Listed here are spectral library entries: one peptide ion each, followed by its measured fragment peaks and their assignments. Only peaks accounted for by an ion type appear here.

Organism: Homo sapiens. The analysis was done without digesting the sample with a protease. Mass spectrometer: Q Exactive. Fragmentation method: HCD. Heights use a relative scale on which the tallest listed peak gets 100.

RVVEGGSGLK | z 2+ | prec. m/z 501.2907
{129.102, 99} [y1-H2O]
{130.086, 50} [y1-NH3]
{145.060, 10} [internal-GS]
{147.113, 93} [y1]
{260.197, 13} [y2]
{317.218, 12} [y3]
{334.180, 14} [b7-H2O 2+]
{484.286, 13} [b4]
{492.288, 34} [precursor-H2O 2+]
{492.779, 39} [precursor-NH3 2+]
{598.330, 11} [b6]
{742.383, 100} [b8]
{827.472, 69} [a9]
{855.468, 82} [b9]
Confidence in the match: firm

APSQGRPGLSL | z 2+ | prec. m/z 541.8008
{132.102, 11} [y1]
{141.102, 46} [a2]
{157.097, 6} [internal-PS-CO]
{169.097, 29} [b2]
{185.092, 13} [internal-PS]
{216.098, 4} [internal-SQ]
{219.134, 19} [y2]
{256.129, 6} [b3]
{384.187, 4} [b4]
{457.756, 4} [y9 2+]
{476.253, 5} [b10 2+]
{486.291, 11} [y5]
{497.275, 6} [y10-H2O 2+]
{497.769, 10} [y10-NH3 2+]
{506.282, 99} [y10 2+]
{526.273, 4} [internal-PSQGR]
{532.795, 4} [precursor-H2O 2+]
{597.310, 9} [b6]
{642.391, 4} [y6]
{699.414, 40} [y7]
{810.445, 5} [y8-NH3]
{827.472, 34} [y8]
{836.476, 4} [a9]
{864.465, 9} [b9]
{896.492, 5} [y9-H2O]
{897.483, 4} [y9-NH3]
{914.504, 100} [y9]
{1011.555, 9} [y10]
Confidence in the match: firm

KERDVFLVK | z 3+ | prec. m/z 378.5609
{120.081, 100} [immonium F]
{129.102, 43} [y1-H2O]
{130.086, 28} [y1-NH3]
{147.112, 27} [y1]
{246.181, 8} [y2]
{256.627, 13} [b4-NH3 2+]
{372.885, 22} [precursor-NH3 3+]
{388.205, 5} [b6 2+]
{444.753, 6} [b7 2+]
{503.290, 13} [y8 2+]
{611.314, 6} [b5-NH3]
{758.382, 14} [b6-NH3]
{775.412, 5} [b6]
{871.466, 8} [b7-NH3]
{888.493, 6} [b7]
Confidence in the match: firm

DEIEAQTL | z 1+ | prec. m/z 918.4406
{101.071, 11} [immonium Q]
{132.102, 19} [y1]
{200.103, 32} [internal-AQ]
{215.139, 12} [y2-H2O]
{217.082, 9} [a2]
{230.113, 15} [internal-QT]
{233.149, 16} [y2]
{243.134, 38} [internal-EI]
{245.077, 100} [b2]
{301.151, 19} [internal-AQT]
{311.135, 22} [internal-EAQ-H2O]
{314.171, 24} [internal-IEA]
{329.145, 20} [internal-EAQ]
{330.166, 11} [a3]
{343.197, 38} [y3-H2O]
{358.161, 71} [b3]
{361.208, 21} [y3]
{414.234, 25} [y4-H2O]
{430.192, 13} [internal-EAQT]
{442.229, 10} [internal-IEAQ]
{459.208, 12} [a4]
{469.192, 12} [b4-H2O]
{487.203, 70} [b4]
{530.245, 12} [a5]
{540.229, 12} [b5-H2O]
{543.277, 20} [y5-H2O]
{558.240, 47} [b5]
{686.298, 14} [b6]
{769.335, 12} [b7-H2O]
{787.345, 24} [b7]
{900.425, 22} [precursor-H2O]
Confidence in the match: firm

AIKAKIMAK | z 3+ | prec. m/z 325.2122
{104.053, 4} [immonium M]
{129.102, 100} [y1-H2O]
{130.086, 18} [y1-NH3]
{147.113, 25} [y1]
{157.133, 66} [a2]
{185.128, 8} [b2]
{200.139, 11} [y2-H2O]
{218.150, 16} [y2]
{313.223, 4} [b3]
{328.234, 6} [internal-KAK]
{331.207, 6} [y6 2+]
{349.190, 20} [y3]
{384.259, 5} [b4]
{386.741, 19} [y7-NH3 2+]
{395.254, 35} [y7 2+]
{441.319, 4} [internal-IKAK]
{444.263, 5} [y4-H2O]
{451.796, 10} [y8 2+]
{462.274, 11} [y4]
{590.370, 8} [y5]
{661.406, 28} [y6]
{789.500, 4} [y7]
Confidence in the match: firm